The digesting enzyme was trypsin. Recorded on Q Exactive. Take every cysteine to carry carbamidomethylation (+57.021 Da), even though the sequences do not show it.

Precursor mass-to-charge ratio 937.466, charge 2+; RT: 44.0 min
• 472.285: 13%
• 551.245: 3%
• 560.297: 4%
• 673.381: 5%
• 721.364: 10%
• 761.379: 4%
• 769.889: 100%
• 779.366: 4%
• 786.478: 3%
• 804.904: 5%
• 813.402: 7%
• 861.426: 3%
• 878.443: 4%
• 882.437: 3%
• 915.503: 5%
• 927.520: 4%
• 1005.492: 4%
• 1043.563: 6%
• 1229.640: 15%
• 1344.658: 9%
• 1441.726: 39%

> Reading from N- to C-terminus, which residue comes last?
R = arginine.

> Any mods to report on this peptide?
No modification to report.

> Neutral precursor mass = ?
(m/z − 1.00728) × 2 = 1872.917 Da.

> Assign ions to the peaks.
560.297 (y4) | 673.381 (y5) | 915.503 (y7) | 1043.563 (y8) | 1229.640 (y9) | 1344.658 (y10) | 1441.726 (y11) | 721.364 (y11^2+) | 769.889 (y12^2+) | 813.402 (y13^2+) | 761.379 (y12-NH3^2+) | 804.904 (y13-NH3^2+)

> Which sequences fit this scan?
FTSPPDWQEILTHFR, confident

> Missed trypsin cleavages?
No, none.

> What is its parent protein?
ABC transporter E family member 2 (ABCE2, Q8LPJ4), residues 134 to 148.

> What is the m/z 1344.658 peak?
The m/z 1344.658 peak is y10, meaning the last 10 residues (DWQEILTHFR), charge 1+.

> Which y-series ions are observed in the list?
y4, y5, y7, y8, y9, y10, y11, y12 and y13.